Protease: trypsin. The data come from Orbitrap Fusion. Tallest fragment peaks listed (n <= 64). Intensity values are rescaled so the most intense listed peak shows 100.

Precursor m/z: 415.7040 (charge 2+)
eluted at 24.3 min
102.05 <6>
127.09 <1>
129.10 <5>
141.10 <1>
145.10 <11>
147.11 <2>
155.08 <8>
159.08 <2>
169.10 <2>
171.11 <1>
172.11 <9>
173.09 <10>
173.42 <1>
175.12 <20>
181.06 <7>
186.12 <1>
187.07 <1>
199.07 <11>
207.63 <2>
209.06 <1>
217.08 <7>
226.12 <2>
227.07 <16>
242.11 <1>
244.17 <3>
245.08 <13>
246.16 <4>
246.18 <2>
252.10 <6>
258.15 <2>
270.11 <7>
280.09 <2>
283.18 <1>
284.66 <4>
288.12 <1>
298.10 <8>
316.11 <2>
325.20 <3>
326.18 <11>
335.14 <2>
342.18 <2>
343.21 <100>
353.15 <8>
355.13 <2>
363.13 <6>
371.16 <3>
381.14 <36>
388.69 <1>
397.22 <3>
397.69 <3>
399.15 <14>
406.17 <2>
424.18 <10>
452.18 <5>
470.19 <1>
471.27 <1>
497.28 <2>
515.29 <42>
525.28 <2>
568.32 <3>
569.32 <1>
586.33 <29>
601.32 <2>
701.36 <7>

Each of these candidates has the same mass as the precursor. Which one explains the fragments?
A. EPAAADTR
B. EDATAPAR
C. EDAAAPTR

EDATAPAR, listed as B. Matching the b and y ions to the spectrum gives 2 for A, 10 for B and 7 for C.

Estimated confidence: very strong
Explained peaks:
102.05 a1
141.10 int(AP-CO)
145.10 int(AT-CO)
155.08 int(AT-H2O)
159.08 int(DA-CO)
169.10 int(AP)
173.09 int(AT)
175.12 y1
187.07 int(DA)
207.63 y4++
217.08 a2
227.07 b2-H2O
245.08 b2
246.16 y2
258.15 y5++
284.66 y6-H2O++
288.12 a3
298.10 b3-H2O
316.11 b3
325.20 y3-H2O
326.18 y3-NH3
342.18 y7-H2O++
343.21 y3
397.22 y4-NH3
399.15 b4-H2O
470.19 b5-H2O
497.28 y5-H2O
515.29 y5
568.32 y6-H2O
586.33 y6
701.36 y7